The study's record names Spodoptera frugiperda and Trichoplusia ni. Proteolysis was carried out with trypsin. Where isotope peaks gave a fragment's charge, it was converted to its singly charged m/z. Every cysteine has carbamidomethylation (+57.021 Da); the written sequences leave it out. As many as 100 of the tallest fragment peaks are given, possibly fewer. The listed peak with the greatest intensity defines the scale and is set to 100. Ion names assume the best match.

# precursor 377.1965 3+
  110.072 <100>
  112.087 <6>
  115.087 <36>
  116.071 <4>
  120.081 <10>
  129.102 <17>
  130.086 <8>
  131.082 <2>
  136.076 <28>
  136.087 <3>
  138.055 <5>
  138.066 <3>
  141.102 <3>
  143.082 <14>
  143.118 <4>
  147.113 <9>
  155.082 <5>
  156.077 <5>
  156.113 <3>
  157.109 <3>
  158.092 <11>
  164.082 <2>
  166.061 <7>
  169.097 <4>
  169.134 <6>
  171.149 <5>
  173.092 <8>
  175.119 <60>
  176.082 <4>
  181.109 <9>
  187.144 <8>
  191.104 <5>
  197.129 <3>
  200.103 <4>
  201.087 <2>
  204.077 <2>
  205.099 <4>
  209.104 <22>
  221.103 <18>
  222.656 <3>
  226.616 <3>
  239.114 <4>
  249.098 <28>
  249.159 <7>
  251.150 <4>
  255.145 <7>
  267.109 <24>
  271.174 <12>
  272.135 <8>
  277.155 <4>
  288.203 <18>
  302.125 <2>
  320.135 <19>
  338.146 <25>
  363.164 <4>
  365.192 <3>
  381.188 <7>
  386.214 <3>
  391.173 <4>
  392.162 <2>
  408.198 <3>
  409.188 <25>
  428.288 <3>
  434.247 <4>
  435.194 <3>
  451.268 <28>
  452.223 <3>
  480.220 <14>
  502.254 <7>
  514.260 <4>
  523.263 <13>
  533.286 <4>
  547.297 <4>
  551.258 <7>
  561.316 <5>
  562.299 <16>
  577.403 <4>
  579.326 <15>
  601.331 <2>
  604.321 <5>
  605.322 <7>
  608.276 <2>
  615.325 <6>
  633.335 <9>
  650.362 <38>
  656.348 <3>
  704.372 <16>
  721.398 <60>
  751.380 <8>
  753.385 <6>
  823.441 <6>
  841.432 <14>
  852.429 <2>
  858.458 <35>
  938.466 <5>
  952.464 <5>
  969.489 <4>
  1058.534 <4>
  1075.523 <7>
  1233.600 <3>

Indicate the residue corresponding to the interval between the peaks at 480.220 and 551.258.
A difference of 71.038 is observed; it matches alanine (A), residue mass 71.037.

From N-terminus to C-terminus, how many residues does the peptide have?
10 residues long.

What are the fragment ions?
y1	175.119
y2	288.203
y3	451.268
y4	579.326
y5	650.362
y6	721.398
y7	858.458
y9	1058.534
b2	143.082
b5	480.220
b6	551.258
y1-18	157.109
y1-17	158.092
y2-17	271.174
y4-18	561.316
y4-17	562.299
y5-17	633.335
y6-17	704.372
y7-17	841.432
y8-18	969.489
b4-18	391.173
a2	115.087
a5	452.223
a6	523.263
internal AE-28	173.092
internal HA-28	181.109
internal AQ	200.103
internal AE	201.087
internal HA	209.104
internal EH-28	239.114
internal EH-18	249.098
internal YL-28	249.159
internal EH	267.109
internal YL	277.155
internal AEH-18	320.135
internal AEH	338.146
internal AQY	363.164
internal HAAQ	408.198
H immonium	110.072
R-17 immonium	112.087
Y immonium	136.076

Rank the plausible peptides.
{"AAEHAAQYLR": "99%"}

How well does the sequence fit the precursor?
The expected m/z is 377.1965, making the error +0.1 ppm.

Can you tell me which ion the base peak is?
Ion: H immonium. m/z: 110.072. Corresponds to the immonium ion of histidine.

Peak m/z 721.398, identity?
The ion observed at m/z 721.398 is y6. It represents the last 6 residues (AAQYLR), charge 1+.

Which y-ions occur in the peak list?
y1, y2, y3, y4, y5, y6, y7 and y9.